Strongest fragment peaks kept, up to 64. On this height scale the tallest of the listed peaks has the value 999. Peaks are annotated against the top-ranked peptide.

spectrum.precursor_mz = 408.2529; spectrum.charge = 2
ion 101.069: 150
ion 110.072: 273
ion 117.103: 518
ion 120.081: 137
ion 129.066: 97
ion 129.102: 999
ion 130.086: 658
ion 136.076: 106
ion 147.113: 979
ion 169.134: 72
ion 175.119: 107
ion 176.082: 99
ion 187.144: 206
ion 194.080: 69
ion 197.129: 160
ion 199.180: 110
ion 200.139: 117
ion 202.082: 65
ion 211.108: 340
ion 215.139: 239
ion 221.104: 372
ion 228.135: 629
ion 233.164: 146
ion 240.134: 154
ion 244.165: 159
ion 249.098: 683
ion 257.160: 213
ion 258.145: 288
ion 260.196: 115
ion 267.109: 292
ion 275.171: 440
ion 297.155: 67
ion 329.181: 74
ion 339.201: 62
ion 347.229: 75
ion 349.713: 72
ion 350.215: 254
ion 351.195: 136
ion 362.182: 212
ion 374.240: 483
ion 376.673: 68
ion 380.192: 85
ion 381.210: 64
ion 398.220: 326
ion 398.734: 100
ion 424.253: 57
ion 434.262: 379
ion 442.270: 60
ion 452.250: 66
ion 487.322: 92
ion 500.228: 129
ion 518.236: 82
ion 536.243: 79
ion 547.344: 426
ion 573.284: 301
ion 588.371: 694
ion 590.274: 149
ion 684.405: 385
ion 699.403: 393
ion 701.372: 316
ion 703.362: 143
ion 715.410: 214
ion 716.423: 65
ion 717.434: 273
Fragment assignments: y1 = 147.113, y2 = 275.171, y3 = 374.240, y4 = 487.322, y4^2+ = 244.165, y5 = 588.371, y6 = 716.423, b2 = 228.135, b3 = 329.181, b4 = 442.270, y1-18 = 129.102, y1-17 = 130.086, y2-18 = 257.160, y2-17 = 258.145, y6-17 = 699.403, y6-18^2+ = 349.713, b2-17 = 211.108, b4-18 = 424.253, a2 = 200.139
Best candidate: VQTIVQK
Reliability: high
Modified residues: none
Theoretical neutral mass: 814.4913 Da
Error: -0.0 ppm
Cleavages seen: 6 of 6
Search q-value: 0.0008
Protein match: AT05261p (CG31652, Q58CJ1)
Protein's organism: Drosophila melanogaster
Observed mass: 814.491 Da
Residues whose order the peaks leave open: none

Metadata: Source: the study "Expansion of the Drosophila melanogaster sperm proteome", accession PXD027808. Sample from Drosophila melanogaster. The sample: strain: w1118; material: sperm from seminal vesicles; time: 7 days old; medium: cornmeal medium. Cleaved with trypsin. Acquisition instrument: Q Exactive.